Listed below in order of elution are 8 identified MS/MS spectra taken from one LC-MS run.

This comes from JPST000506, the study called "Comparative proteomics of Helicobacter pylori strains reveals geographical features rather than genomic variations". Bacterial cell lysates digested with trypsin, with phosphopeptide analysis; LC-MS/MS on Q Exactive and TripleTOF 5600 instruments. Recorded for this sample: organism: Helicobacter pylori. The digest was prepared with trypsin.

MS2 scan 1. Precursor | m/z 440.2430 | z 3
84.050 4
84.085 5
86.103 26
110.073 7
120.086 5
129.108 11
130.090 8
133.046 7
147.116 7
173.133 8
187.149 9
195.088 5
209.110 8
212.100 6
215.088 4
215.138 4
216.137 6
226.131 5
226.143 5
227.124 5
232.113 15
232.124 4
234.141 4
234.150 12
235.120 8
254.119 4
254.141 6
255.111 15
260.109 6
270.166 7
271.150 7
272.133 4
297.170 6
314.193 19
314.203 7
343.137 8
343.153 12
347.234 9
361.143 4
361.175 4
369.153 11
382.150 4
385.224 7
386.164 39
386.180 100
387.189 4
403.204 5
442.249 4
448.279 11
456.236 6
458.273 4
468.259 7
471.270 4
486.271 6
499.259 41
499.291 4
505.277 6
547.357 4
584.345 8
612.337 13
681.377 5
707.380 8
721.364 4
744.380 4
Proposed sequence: RNDILC[+57.0215]VTISK
Assignment confidence: near certain
Next best: none close
Modified residues: carbamidomethylation on C6
Formula: C55H99N17O18S
Matched intensity: 43%
Ions assigned:
84.050 4 = unknown
84.085 5 = unknown
86.103 26 = unknown
110.073 7 = unknown
120.086 5 = unknown
129.108 11 = unknown
130.090 8 = y1-NH3
133.046 7 = Imm-C(cam)
147.116 7 = y1
173.133 8 = unknown
187.149 9 = unknown
195.088 5 = unknown
209.110 8 = unknown
212.100 6 = unknown
215.088 4 = unknown
215.138 4 = unknown
216.137 6 = y2-H2O
226.131 5 = unknown
226.143 5 = unknown
227.124 5 = unknown
232.113 15 = unknown
232.124 4 = unknown
234.141 4 = y2
234.150 12 = unknown
235.120 8 = unknown
254.119 4 = b2-NH3
254.141 6 = unknown
255.111 15 = unknown
260.109 6 = unknown
270.166 7 = unknown
271.150 7 = b2
272.133 4 = unknown
297.170 6 = unknown
314.193 19 = unknown
314.203 7 = VTI internal
343.137 8 = unknown
343.153 12 = unknown
347.234 9 = y3
361.143 4 = unknown
361.175 4 = unknown
369.153 11 = b3-NH3
382.150 4 = unknown
385.224 7 = unknown
386.164 39 = unknown
386.180 100 = b3
387.189 4 = b3 M+1
403.204 5 = unknown
442.249 4 = unknown
448.279 11 = y4
456.236 6 = unknown
458.273 4 = y8-H2O++
468.259 7 = unknown
471.270 4 = a4
486.271 6 = ILC[+57.0215]V internal
499.259 41 = b4
499.291 4 = unknown
505.277 6 = unknown
547.357 4 = y5
584.345 8 = unknown
612.337 13 = b5
681.377 5 = unknown
707.380 8 = y6
721.364 4 = unknown
744.380 4 = unknown

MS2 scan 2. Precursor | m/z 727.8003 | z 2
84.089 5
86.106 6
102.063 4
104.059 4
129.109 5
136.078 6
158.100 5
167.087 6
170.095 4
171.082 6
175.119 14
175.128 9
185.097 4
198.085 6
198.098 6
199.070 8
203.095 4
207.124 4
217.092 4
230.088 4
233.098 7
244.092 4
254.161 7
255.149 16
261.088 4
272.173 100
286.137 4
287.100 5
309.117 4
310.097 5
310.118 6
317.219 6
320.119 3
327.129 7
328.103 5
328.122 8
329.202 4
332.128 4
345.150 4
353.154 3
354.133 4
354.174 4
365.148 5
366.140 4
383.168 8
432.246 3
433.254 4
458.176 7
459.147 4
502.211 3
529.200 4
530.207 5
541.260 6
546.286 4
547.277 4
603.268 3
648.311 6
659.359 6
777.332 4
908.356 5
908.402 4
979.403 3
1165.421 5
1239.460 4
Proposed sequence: QSEMAMEFNDPR
Assignment confidence: near certain
Next best: none close
Modified residues: none
Formula: C59H91N17O22S2
Matched intensity: 53%
Taxon: Helicobacter pylori
Ions assigned:
84.089 5 = unknown
86.106 6 = unknown
102.063 4 = unknown
104.059 4 = unknown
129.109 5 = unknown
136.078 6 = unknown
158.100 5 = unknown
167.087 6 = unknown
170.095 4 = unknown
171.082 6 = unknown
175.119 14 = y1
175.128 9 = unknown
185.097 4 = unknown
198.085 6 = b2-H2O
198.098 6 = unknown
199.070 8 = b2-NH3
203.095 4 = unknown
207.124 4 = unknown
217.092 4 = unknown
230.088 4 = unknown
233.098 7 = EM-CO internal
244.092 4 = unknown
254.161 7 = y2-H2O
255.149 16 = y2-NH3
261.088 4 = EM internal
272.173 100 = y2
286.137 4 = unknown
287.100 5 = unknown
309.117 4 = unknown
310.097 5 = unknown
310.118 6 = unknown
317.219 6 = unknown
320.119 3 = unknown
327.129 7 = b3-H2O
328.103 5 = unknown
328.122 8 = b3-NH3
329.202 4 = unknown
332.128 4 = EMA internal
345.150 4 = b3
353.154 3 = unknown
354.133 4 = unknown
354.174 4 = unknown
365.148 5 = unknown
366.140 4 = unknown
383.168 8 = unknown
432.246 3 = unknown
433.254 4 = unknown
458.176 7 = b4-H2O
459.147 4 = b4-NH3
502.211 3 = unknown
529.200 4 = b5-H2O
530.207 5 = b5-NH3
541.260 6 = unknown
546.286 4 = unknown
547.277 4 = unknown
603.268 3 = unknown
648.311 6 = y5
659.359 6 = unknown
777.332 4 = y6
908.356 5 = unknown
908.402 4 = y7
979.403 3 = y8
1165.421 5 = b10-H2O
1239.460 4 = unknown

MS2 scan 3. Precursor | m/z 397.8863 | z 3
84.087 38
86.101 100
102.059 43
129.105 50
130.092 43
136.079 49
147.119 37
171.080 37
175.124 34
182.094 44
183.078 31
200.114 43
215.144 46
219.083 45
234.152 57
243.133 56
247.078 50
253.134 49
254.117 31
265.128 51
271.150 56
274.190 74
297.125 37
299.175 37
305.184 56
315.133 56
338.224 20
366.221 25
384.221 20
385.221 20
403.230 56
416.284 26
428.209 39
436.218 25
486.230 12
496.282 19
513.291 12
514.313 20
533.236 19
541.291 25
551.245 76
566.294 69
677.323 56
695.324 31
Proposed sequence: QAALIEYEVR
Assignment confidence: near certain
Next best: none close
Modified residues: none
Formula: C53H86N14O17
Matched intensity: 33%
Taxon: Helicobacter pylori
Ions assigned:
84.087 38 = unknown
86.101 100 = unknown
102.059 43 = unknown
129.105 50 = unknown
130.092 43 = unknown
136.079 49 = unknown
147.119 37 = unknown
171.080 37 = unknown
175.124 34 = y1
182.094 44 = b2-H2O
183.078 31 = b2-NH3
200.114 43 = unknown
215.144 46 = unknown
219.083 45 = unknown
234.152 57 = unknown
243.133 56 = unknown
247.078 50 = unknown
253.134 49 = b3-H2O
254.117 31 = b3-NH3
265.128 51 = unknown
271.150 56 = b3
274.190 74 = y2
297.125 37 = unknown
299.175 37 = unknown
305.184 56 = unknown
315.133 56 = unknown
338.224 20 = unknown
366.221 25 = b4-H2O
384.221 20 = b4
385.221 20 = y3-H2O
403.230 56 = y3
416.284 26 = unknown
428.209 39 = unknown
436.218 25 = unknown
486.230 12 = unknown
496.282 19 = unknown
513.291 12 = unknown
514.313 20 = unknown
533.236 19 = unknown
541.291 25 = unknown
551.245 76 = unknown
566.294 69 = y4
677.323 56 = y5-H2O
695.324 31 = y5

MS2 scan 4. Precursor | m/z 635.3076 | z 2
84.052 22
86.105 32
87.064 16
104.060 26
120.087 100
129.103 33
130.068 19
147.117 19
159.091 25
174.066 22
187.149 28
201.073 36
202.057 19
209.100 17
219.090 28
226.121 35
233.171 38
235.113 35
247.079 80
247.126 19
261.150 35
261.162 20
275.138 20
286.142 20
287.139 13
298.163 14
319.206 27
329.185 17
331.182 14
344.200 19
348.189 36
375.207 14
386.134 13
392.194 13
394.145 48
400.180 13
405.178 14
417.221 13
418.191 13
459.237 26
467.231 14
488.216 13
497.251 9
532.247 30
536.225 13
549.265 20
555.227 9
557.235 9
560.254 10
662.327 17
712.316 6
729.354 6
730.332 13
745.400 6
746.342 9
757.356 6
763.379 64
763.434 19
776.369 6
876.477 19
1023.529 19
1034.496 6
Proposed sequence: MDFITINSSNK
Assignment confidence: near certain
Next best: none close
Modified residues: none
Formula: C54H88N14O19S
Matched intensity: 36%
Taxon: Helicobacter pylori
Ions assigned:
84.052 22 = unknown
86.105 32 = unknown
87.064 16 = unknown
104.060 26 = unknown
120.087 100 = unknown
129.103 33 = y1-H2O
130.068 19 = unknown
147.117 19 = y1
159.091 25 = unknown
174.066 22 = unknown
187.149 28 = unknown
201.073 36 = unknown
202.057 19 = unknown
209.100 17 = unknown
219.090 28 = unknown
226.121 35 = unknown
233.171 38 = unknown
235.113 35 = unknown
247.079 80 = b2
247.126 19 = unknown
261.150 35 = y2
261.162 20 = unknown
275.138 20 = y5++
286.142 20 = unknown
287.139 13 = unknown
298.163 14 = unknown
319.206 27 = unknown
329.185 17 = TIN internal
331.182 14 = unknown
344.200 19 = unknown
348.189 36 = y3
375.207 14 = unknown
386.134 13 = unknown
392.194 13 = unknown
394.145 48 = b3
400.180 13 = unknown
405.178 14 = unknown
417.221 13 = y4-H2O
418.191 13 = y4-NH3
459.237 26 = unknown
467.231 14 = unknown
488.216 13 = unknown
497.251 9 = unknown
532.247 30 = y5-NH3
536.225 13 = unknown
549.265 20 = y5
555.227 9 = unknown
557.235 9 = unknown
560.254 10 = unknown
662.327 17 = y6
712.316 6 = unknown
729.354 6 = unknown
730.332 13 = unknown
745.400 6 = y7-H2O
746.342 9 = y7-NH3
757.356 6 = unknown
763.379 64 = y7
763.434 19 = unknown
776.369 6 = unknown
876.477 19 = y8
1023.529 19 = y9
1034.496 6 = unknown

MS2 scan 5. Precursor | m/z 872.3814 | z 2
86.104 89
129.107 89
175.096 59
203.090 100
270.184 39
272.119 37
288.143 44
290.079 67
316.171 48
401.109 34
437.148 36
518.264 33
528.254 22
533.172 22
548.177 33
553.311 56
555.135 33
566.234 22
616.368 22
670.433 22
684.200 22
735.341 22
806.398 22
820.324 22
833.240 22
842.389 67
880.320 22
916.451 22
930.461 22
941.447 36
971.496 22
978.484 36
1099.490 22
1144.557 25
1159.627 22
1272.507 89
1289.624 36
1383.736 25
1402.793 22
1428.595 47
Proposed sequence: MAIGVGDEEC[+57.0215]EFMKK
Assignment confidence: very likely
Next best: none close
Modified residues: carbamidomethylation on C10
Formula: C73H118N18O25S3
Matched intensity: 38%
Taxon: Helicobacter pylori
Ions assigned:
86.104 89 = unknown
129.107 89 = unknown
175.096 59 = a2
203.090 100 = b2
270.184 39 = IGV internal
272.119 37 = VGD internal
288.143 44 = unknown
290.079 67 = unknown
316.171 48 = b3
401.109 34 = unknown
437.148 36 = C[+57.0215]EF internal
518.264 33 = unknown
528.254 22 = unknown
533.172 22 = unknown
548.177 33 = unknown
553.311 56 = y4
555.135 33 = unknown
566.234 22 = unknown
616.368 22 = unknown
670.433 22 = unknown
684.200 22 = unknown
735.341 22 = unknown
806.398 22 = unknown
820.324 22 = unknown
833.240 22 = unknown
842.389 67 = y6
880.320 22 = unknown
916.451 22 = unknown
930.461 22 = unknown
941.447 36 = unknown
971.496 22 = unknown
978.484 36 = unknown
1099.490 22 = unknown
1144.557 25 = unknown
1159.627 22 = unknown
1272.507 89 = y10
1289.624 36 = unknown
1383.736 25 = unknown
1402.793 22 = unknown
1428.595 47 = y12

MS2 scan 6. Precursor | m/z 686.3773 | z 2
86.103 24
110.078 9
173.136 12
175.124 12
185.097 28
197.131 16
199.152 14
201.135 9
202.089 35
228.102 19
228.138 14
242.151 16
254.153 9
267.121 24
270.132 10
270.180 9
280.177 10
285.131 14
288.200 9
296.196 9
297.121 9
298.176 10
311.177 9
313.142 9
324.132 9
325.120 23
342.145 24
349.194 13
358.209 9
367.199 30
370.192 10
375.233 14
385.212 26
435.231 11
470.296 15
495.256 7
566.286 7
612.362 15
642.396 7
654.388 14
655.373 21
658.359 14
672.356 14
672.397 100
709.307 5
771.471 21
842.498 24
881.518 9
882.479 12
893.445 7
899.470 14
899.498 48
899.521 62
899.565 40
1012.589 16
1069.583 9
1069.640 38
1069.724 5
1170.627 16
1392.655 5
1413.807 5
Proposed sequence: NSTGIGAVPSISIR
Assignment confidence: near certain
Next best: none close
Modified residues: none
Formula: C58H102N18O20
Matched intensity: 48%
Ions assigned:
86.103 24 = unknown
110.078 9 = unknown
173.136 12 = unknown
175.124 12 = y1
185.097 28 = unknown
197.131 16 = VP internal
199.152 14 = unknown
201.135 9 = unknown
202.089 35 = b2
228.102 19 = unknown
228.138 14 = unknown
242.151 16 = IGA internal
254.153 9 = unknown
267.121 24 = unknown
270.132 10 = unknown
270.180 9 = unknown
280.177 10 = unknown
285.131 14 = unknown
288.200 9 = y2
296.196 9 = unknown
297.121 9 = unknown
298.176 10 = PSI internal
311.177 9 = unknown
313.142 9 = unknown
324.132 9 = unknown
325.120 23 = unknown
342.145 24 = b4-H2O
349.194 13 = unknown
358.209 9 = y3-NH3
367.199 30 = unknown
370.192 10 = unknown
375.233 14 = y3
385.212 26 = PSIS internal
435.231 11 = unknown
470.296 15 = y4-H2O
495.256 7 = unknown
566.286 7 = unknown
612.362 15 = unknown
642.396 7 = unknown
654.388 14 = y6-H2O
655.373 21 = y6-NH3
658.359 14 = unknown
672.356 14 = unknown
672.397 100 = y6
709.307 5 = unknown
771.471 21 = y7
842.498 24 = y8
881.518 9 = y9-H2O
882.479 12 = y9-NH3
893.445 7 = unknown
899.470 14 = unknown
899.498 48 = unknown
899.521 62 = y9
899.565 40 = unknown
1012.589 16 = y10
1069.583 9 = unknown
1069.640 38 = y11
1069.724 5 = unknown
1170.627 16 = unknown
1392.655 5 = unknown
1413.807 5 = unknown

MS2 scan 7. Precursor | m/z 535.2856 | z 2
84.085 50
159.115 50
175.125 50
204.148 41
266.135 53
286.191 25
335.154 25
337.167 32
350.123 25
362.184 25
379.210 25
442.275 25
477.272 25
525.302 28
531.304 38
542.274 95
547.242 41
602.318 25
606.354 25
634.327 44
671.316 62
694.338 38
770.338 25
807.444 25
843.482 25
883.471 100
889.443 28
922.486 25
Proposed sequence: SVLVEYGFR
Assignment confidence: near certain
Next best: none close
Modified residues: none
Formula: C50H76N12O14
Matched intensity: 33%
Taxon: Helicobacter pylori
Ions assigned:
84.085 50 = unknown
159.115 50 = a2
175.125 50 = unknown
204.148 41 = unknown
266.135 53 = unknown
286.191 25 = unknown
335.154 25 = unknown
337.167 32 = unknown
350.123 25 = unknown
362.184 25 = y3-NH3
379.210 25 = y3
442.275 25 = unknown
477.272 25 = unknown
525.302 28 = unknown
531.304 38 = unknown
542.274 95 = y4
547.242 41 = unknown
602.318 25 = unknown
606.354 25 = unknown
634.327 44 = unknown
671.316 62 = y5
694.338 38 = unknown
770.338 25 = unknown
807.444 25 = unknown
843.482 25 = unknown
883.471 100 = y7
889.443 28 = unknown
922.486 25 = unknown

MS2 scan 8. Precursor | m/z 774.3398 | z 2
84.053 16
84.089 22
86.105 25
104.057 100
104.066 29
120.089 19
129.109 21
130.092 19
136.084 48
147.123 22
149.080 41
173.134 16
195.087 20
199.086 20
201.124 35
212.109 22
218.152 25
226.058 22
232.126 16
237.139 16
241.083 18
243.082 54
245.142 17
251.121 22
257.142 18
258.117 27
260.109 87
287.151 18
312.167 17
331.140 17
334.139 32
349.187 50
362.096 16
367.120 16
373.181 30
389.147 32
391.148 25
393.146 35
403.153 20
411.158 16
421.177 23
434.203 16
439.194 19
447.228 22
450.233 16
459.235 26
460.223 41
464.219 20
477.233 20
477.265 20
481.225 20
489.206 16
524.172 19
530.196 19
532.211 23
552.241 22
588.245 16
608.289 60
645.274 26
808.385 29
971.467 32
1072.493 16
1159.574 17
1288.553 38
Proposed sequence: MQESTYSLMQMAK
Assignment confidence: near certain
Next best: none close
Modified residues: none
Formula: C64H106N16O22S3
Matched intensity: 36%
Taxon: Helicobacter pylori
Ions assigned:
84.053 16 = unknown
84.089 22 = unknown
86.105 25 = unknown
104.057 100 = unknown
104.066 29 = unknown
120.089 19 = unknown
129.109 21 = unknown
130.092 19 = unknown
136.084 48 = unknown
147.123 22 = unknown
149.080 41 = unknown
173.134 16 = unknown
195.087 20 = unknown
199.086 20 = unknown
201.124 35 = y2-NH3
212.109 22 = unknown
218.152 25 = y2
226.058 22 = unknown
232.126 16 = unknown
237.139 16 = unknown
241.083 18 = unknown
243.082 54 = b2-NH3
245.142 17 = unknown
251.121 22 = unknown
257.142 18 = unknown
258.117 27 = unknown
260.109 87 = b2
287.151 18 = unknown
312.167 17 = unknown
331.140 17 = QMA internal
334.139 32 = unknown
349.187 50 = y3
362.096 16 = unknown
367.120 16 = unknown
373.181 30 = unknown
389.147 32 = b3
391.148 25 = MQM internal
393.146 35 = unknown
403.153 20 = unknown
411.158 16 = unknown
421.177 23 = unknown
434.203 16 = unknown
439.194 19 = unknown
447.228 22 = unknown
450.233 16 = unknown
459.235 26 = y4-H2O
460.223 41 = y4-NH3
464.219 20 = unknown
477.233 20 = y4
477.265 20 = unknown
481.225 20 = unknown
489.206 16 = unknown
524.172 19 = unknown
530.196 19 = unknown
532.211 23 = unknown
552.241 22 = unknown
588.245 16 = unknown
608.289 60 = y5
645.274 26 = unknown
808.385 29 = y7
971.467 32 = y8
1072.493 16 = y9
1159.574 17 = y10
1288.553 38 = y11